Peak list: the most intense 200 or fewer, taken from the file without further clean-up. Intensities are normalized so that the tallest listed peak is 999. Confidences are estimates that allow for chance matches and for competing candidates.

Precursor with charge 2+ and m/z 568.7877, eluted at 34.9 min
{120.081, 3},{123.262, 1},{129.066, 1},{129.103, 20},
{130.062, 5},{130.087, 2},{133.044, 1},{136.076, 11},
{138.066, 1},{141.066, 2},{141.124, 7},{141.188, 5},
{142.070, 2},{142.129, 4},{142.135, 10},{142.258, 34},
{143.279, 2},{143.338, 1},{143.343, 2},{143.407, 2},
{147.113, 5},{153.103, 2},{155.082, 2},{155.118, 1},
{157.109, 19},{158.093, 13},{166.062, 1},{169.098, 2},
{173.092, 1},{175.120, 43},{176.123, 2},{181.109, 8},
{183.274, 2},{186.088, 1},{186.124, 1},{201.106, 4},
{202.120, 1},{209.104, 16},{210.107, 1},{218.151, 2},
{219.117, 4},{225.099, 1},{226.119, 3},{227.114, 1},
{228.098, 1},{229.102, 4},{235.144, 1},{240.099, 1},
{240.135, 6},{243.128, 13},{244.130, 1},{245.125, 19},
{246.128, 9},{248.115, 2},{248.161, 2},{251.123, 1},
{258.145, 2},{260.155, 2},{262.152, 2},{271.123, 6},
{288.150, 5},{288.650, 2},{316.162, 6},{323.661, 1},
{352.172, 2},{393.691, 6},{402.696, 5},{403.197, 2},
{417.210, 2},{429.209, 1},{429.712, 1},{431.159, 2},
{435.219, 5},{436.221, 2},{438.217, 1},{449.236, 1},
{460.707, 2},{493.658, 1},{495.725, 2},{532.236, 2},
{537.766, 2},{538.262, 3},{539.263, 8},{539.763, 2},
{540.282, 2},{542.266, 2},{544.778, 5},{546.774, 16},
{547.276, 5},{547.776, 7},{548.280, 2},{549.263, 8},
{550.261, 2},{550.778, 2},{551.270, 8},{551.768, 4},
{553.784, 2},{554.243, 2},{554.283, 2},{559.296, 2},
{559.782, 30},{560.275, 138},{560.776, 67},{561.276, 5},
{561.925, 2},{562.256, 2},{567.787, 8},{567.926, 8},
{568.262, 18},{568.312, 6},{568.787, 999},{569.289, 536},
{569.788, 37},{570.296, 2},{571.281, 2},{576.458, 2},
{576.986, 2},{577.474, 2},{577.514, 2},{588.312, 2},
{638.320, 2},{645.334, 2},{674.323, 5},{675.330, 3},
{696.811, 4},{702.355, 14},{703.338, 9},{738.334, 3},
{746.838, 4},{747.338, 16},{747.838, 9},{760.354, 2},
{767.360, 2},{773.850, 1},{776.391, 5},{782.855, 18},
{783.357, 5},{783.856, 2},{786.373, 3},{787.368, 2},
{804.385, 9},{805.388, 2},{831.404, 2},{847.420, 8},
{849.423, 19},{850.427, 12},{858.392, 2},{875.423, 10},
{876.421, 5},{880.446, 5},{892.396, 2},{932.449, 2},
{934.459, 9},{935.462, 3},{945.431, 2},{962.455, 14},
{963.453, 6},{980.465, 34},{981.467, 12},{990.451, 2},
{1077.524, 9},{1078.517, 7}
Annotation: 175.12 -> y1, 262.15 -> y2, 588.31 -> y6, 645.33 -> y7, 702.36 -> y8, 849.42 -> y9, 980.47 -> y10, 288.15 -> b2, 435.22 -> b3, 549.26 -> b5, 323.66 -> b6++, 703.34 -> b7, 352.17 -> b7++, 804.39 -> b8, 402.70 -> b8++, 875.42 -> b9, 438.22 -> b9++, 962.46 -> b10, 157.11 -> y1-H2O, 158.09 -> y1-NH3, 245.13 -> y2-NH3, 316.16 -> y3-NH3, 571.28 -> y6-NH3, 271.12 -> b2-NH3, 417.21 -> b3-H2O, 532.24 -> b5-NH3, 786.37 -> b8-H2O, 393.69 -> b8-H2O++, 858.39 -> b9-NH3, 429.21 -> b9-H2O++, 945.43 -> b10-NH3, 260.16 -> a2, 776.39 -> a8, 934.46 -> a10, 559.78 -> precursor-H2O++, 560.28 -> precursor-NH3++, 568.79 -> precursor++, 155.08 -> int GP, 173.09 -> int TA, 120.08 -> imm. F, 176.12 -> y1 isotope, 403.20 -> b8++ isotope, 436.22 -> b3 isotope, 560.78 -> precursor-NH3++ isotope, 561.28 -> precursor-NH3++ 2nd isotope, 569.29 -> precursor++ isotope, 569.79 -> precursor++ 2nd isotope, 805.39 -> b8 isotope, 850.43 -> y9 isotope, 876.42 -> b9 isotope, 935.46 -> a10 isotope, 963.45 -> b10 isotope, 981.47 -> y10 isotope
Peptide: RMFGGPGTASR [very strong]
Chemical formula: C47H77N17O14S
Monoisotopic mass: 1135.5557 Da
Precursor error: +4.6 ppm
Matched intensity: 82%
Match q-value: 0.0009
Species: Homo sapiens
Neutral mass: 1135.561 Da

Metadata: Source organism: Homo sapiens. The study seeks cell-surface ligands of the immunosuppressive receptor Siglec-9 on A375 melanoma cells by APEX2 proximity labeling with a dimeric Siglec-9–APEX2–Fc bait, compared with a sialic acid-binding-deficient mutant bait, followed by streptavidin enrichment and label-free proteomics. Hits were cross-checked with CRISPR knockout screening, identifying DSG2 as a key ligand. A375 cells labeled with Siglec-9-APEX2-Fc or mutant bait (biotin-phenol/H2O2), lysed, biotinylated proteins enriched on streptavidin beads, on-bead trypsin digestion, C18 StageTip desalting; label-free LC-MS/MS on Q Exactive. Sample conditions: strain: A375 melanoma cell line; material: cells; extract: streptavidin enrichment of biotinylated proteins. Enzyme: trypsin. Instrument used: Q Exactive. Fragmentation used: HCD.